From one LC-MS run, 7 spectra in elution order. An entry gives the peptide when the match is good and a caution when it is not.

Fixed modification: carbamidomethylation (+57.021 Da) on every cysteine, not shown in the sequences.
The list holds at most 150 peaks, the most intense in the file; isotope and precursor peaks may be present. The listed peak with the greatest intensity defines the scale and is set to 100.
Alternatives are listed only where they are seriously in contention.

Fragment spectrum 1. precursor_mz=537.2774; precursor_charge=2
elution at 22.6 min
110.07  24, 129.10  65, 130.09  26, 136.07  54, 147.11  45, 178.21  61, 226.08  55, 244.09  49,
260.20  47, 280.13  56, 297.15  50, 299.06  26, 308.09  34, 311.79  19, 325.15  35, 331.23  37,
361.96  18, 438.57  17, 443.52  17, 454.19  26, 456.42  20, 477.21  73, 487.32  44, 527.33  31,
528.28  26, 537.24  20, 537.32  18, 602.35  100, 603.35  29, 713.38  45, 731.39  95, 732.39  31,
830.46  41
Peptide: ENVEDGVAIK
Confidence: 0.99
Calculated mass: 1072.5401 Da | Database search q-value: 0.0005 | Stretches of unproven order: E1-N2, G6-V7
Assignments:
129.10 → y1-H2O
130.09 → y1-NH3
147.11 → y1
226.08 → b2-H2O
244.09 → b2
260.20 → y2
325.15 → b3-H2O
331.23 → y3
454.19 → b4-H2O
487.32 → y5
602.35 → y6
603.35 → y6 M+1
713.38 → y7-H2O
731.39 → y7
732.39 → y7 M+1
830.46 → y8

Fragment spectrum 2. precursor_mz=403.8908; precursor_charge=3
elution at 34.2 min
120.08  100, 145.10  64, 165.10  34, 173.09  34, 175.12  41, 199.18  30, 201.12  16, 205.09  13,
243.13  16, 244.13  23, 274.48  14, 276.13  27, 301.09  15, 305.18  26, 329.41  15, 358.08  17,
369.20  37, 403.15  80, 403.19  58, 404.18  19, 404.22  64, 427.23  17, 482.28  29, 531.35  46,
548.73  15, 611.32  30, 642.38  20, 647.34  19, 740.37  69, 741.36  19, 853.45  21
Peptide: TAALLEELGHR
Confidence: 0.99
Calculated mass: 1208.6513 Da | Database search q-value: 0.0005 | Stretches of unproven order: T1-A2, G9-H10
Assignments:
145.10 → a2
173.09 → b2
175.12 → y1
243.13 → LE internal
244.13 → b3
369.20 → y3
427.23 → y7 2+
482.28 → y4
611.32 → y5
740.37 → y6
853.45 → y7

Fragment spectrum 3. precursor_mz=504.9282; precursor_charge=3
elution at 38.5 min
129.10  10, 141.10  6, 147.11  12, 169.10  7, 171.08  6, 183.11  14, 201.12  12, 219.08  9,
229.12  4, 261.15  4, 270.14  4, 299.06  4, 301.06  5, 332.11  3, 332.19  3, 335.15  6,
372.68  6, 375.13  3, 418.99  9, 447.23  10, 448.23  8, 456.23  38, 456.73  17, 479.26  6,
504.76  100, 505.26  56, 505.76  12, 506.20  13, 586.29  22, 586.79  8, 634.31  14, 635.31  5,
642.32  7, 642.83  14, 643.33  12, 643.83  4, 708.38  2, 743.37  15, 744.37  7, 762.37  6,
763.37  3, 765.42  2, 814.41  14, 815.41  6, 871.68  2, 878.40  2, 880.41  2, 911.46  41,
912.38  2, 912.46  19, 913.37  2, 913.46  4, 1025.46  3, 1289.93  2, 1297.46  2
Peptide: EVLDQYSRDFIK
Confidence: 0.90
Calculated mass: 1511.7620 Da | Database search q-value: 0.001 | Stretches of unproven order: E1-V2, D4-Y6, S7-I11
Assignments:
129.10 → y1-H2O
147.11 → y1
201.12 → a2
229.12 → b2
456.23 → y7-NH3 2+
456.73 → y7-NH3 2+ M+1
586.29 → y9 2+
586.79 → y9 2+ M+1
634.31 → y10-NH3 2+
642.83 → y10 2+
643.33 → y10 2+ M+1
643.83 → y10 2+ M+2
765.42 → y6
911.46 → y7-NH3
912.46 → y7-NH3 M+1
913.46 → y7-NH3 M+2

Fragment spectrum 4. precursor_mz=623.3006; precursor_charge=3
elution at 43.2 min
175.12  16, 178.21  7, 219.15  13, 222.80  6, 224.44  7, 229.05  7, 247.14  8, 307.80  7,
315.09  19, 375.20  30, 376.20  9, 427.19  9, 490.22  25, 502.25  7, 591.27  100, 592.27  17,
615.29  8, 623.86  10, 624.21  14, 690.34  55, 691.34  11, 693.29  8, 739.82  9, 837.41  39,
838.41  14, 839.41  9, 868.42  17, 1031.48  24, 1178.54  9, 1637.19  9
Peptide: FDKGYISGYFVTDAER
Confidence: 0.90
Calculated mass: 1866.8788 Da | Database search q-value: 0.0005 | Stretches of unproven order: F1-G8, A14-E15
Assignments:
175.12 → y1
219.15 → FV-CO internal
247.14 → FV internal
375.20 → y3
376.20 → y3 M+1
490.22 → y4
591.27 → y5
592.27 → y5 M+1
690.34 → y6
691.34 → y6 M+1
837.41 → y7
838.41 → y7 M+1
839.41 → y7 M+2
868.42 → b8
1031.48 → b9
1178.54 → b10

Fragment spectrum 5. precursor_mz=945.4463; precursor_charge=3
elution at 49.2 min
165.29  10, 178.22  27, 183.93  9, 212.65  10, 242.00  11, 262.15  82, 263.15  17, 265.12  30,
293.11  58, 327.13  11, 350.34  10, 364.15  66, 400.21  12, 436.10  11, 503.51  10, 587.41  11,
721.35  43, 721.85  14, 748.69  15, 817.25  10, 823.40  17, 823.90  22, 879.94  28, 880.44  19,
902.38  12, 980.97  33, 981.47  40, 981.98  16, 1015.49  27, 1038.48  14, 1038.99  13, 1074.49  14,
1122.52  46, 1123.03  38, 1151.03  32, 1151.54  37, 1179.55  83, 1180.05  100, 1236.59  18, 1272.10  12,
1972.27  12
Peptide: YEALGGPADSDLGFPTIDEGAGRAPDSR
Confidence: 0.90
Calculated mass: 2833.3155 Da | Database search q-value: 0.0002 | Stretches of unproven order: Y1-E2, P7-A8, S10-D11, G13-F14, P15-D18, E19-D26, S27-R28
Assignments:
262.15 → y2
263.15 → y2 M+1
265.12 → a2
293.11 → b2
364.15 → b3
721.35 → y14 2+
721.85 → y14 2+ M+1
823.40 → y16 2+
823.90 → y16 2+ M+1
879.94 → y17 2+
880.44 → y17 2+ M+1
980.97 → y19 2+
981.47 → y19 2+ M+1
981.98 → y19 2+ M+2
1015.49 → y10
1038.48 → y20 2+
1122.52 → y22 2+
1123.03 → y22 2+ M+1
1151.03 → y23 2+
1151.54 → y23 2+ M+1
1179.55 → y24 2+
1180.05 → y24 2+ M+1

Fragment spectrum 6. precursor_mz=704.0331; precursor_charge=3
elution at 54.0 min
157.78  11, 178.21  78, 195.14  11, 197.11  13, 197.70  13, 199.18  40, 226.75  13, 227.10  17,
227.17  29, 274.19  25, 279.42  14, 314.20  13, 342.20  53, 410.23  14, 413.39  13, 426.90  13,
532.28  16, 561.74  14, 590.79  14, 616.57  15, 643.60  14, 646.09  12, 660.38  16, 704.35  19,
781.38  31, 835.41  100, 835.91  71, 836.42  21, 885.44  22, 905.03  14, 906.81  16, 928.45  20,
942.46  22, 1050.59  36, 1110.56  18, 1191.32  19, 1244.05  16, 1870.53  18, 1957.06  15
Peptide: LIDVPELGYFSTDKPYPR
Confidence: 0.90
Calculated mass: 2109.0783 Da | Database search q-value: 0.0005 | Stretches of unproven order: P5-Y9, F10-D13, P15-R18
Assignments:
199.18 → a2
227.10 → PE internal
227.17 → b2
314.20 → a3
342.20 → b3
532.28 → y4
660.38 → y5
781.38 → b14-NH3 2+
835.41 → y14 2+
835.91 → y14 2+ M+1
836.42 → y14 2+ M+2
942.46 → y16 2+
1110.56 → y9

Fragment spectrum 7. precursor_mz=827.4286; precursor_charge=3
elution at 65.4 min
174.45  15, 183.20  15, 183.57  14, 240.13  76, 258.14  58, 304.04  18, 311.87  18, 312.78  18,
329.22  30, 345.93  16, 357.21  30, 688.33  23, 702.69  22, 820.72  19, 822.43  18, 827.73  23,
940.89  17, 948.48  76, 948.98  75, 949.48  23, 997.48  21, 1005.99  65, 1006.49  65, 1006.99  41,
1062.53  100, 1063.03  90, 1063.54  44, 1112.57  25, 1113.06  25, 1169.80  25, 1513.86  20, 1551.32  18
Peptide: GSIVIDGTDILQCSAKELYEIR
Confidence: 0.60
Assignments:
240.13 → b3-H2O
258.14 → b3
329.22 → a4
357.21 → b4
822.43 → y6
948.48 → y16 2+
948.98 → y16 2+ M+1
949.48 → y16 2+ M+2
997.48 → y17-NH3 2+
1005.99 → y17 2+
1006.49 → y17 2+ M+1
1006.99 → y17 2+ M+2
1062.53 → y18 2+
1063.03 → y18 2+ M+1
1063.54 → y18 2+ M+2

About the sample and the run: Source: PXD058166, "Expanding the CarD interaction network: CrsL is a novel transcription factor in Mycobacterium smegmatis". organism=Mycolicibacterium smegmatis. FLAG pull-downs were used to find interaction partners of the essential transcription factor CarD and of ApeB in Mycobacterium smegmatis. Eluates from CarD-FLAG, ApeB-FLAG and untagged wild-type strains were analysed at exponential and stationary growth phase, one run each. Anti-FLAG M2 resin immunoprecipitation from lysates, elution with 3x FLAG peptide, tryptic digestion; nanoLC on Acclaim PepMap100 50 cm column coupled to Orbitrap Fusion Lumos, label-free. The sample: material: cells; genotype: CarD-FLAG; treatment: anhydrotetracycline induction; dose: 1 ng/mL anhydrotetracycline; time: stationary phase (24 h); medium: Middlebrook 7H9 with 0.2% glycerol and 0.05% Tween 80; extract: anti-FLAG immunoprecipitation eluate. The enzyme used for digestion was trypsin. MS instrument: Orbitrap Fusion Lumos | fragmentation: HCD.